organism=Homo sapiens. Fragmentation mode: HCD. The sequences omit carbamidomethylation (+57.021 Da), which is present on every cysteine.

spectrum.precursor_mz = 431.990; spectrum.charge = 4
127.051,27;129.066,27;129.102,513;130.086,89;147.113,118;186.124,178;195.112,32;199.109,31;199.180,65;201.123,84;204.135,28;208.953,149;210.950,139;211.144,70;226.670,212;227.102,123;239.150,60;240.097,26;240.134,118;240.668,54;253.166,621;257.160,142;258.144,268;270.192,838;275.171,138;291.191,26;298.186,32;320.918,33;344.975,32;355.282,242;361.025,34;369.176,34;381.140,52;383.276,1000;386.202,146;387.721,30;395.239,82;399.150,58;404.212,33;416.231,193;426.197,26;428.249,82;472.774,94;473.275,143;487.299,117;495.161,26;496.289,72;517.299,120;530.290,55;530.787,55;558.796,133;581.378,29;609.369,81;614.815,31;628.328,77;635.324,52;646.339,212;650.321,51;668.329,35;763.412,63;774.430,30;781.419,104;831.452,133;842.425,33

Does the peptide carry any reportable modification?
No modifications to list.

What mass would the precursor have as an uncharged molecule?
1723.931 Da, found by subtracting 1.00728 from the m/z and multiplying the difference by 4.

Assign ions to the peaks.
129.102	y1-H2O
130.086	y1-NH3
147.113	y1
186.124	int(GK)
199.109	int(PE-CO)
211.144	int(LP)
227.102	int(PE)
240.668	b4 2+
253.166	b2-NH3
257.160	y2-H2O
258.144	y2-NH3
270.192	b2
275.171	y2
355.282	a3
383.276	b3
386.202	y3-H2O
387.721	y6 2+
399.150	int(PEGD)
404.212	y3
416.231	y7 2+
428.249	int(LGKE)
472.774	y8 2+
496.289	int(RLPE)
517.299	y4
530.290	y9 2+
530.787	y9 2+ iso1
558.796	y10 2+
581.378	a5
609.369	b5
628.328	y5-H2O
646.339	y5
763.412	b7-H2O
774.430	y6
781.419	b7
831.452	y7

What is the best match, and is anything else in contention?
LRLPEGDLGKEIEQK
Estimated confidence: 0.90

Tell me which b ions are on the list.
b2, b3, b4, b5 and b7.

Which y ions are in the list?
y1, y2, y3, y4, y5, y6, y7, y8, y9 and y10.

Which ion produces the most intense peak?
The ion b3 gives the peak at m/z 383.276; it corresponds to the first 3 residues (LRL), charge 1+.